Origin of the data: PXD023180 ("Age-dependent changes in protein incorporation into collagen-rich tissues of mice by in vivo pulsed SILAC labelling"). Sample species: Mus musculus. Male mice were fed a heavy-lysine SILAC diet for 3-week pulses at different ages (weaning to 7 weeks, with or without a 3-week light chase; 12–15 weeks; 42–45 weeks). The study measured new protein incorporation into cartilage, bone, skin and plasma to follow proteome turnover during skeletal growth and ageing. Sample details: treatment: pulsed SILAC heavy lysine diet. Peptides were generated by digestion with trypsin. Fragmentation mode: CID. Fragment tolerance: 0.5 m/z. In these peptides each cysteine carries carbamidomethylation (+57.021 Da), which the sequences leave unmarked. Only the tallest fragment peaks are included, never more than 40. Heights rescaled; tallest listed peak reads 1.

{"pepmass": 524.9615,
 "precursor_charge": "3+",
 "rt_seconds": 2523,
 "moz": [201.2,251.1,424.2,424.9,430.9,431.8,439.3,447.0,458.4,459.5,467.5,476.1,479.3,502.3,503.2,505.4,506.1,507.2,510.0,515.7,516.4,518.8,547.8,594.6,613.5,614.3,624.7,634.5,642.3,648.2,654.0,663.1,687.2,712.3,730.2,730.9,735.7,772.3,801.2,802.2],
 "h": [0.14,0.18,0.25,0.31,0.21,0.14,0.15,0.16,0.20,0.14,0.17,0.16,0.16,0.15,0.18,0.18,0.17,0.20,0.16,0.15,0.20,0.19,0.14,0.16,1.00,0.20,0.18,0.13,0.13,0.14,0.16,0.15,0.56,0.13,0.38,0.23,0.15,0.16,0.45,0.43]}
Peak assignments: 458.4 is b8^2 or y12^3, 613.5 is y11^2, 687.2 is b6, 730.2 is y13^2
Shortlist: {"ISM[Oxidation]PEIDLNLK[Label:13C(6)]GSK[Label:13C(6)]": 0.40}
Precursor neutral mass: 1571.863 Da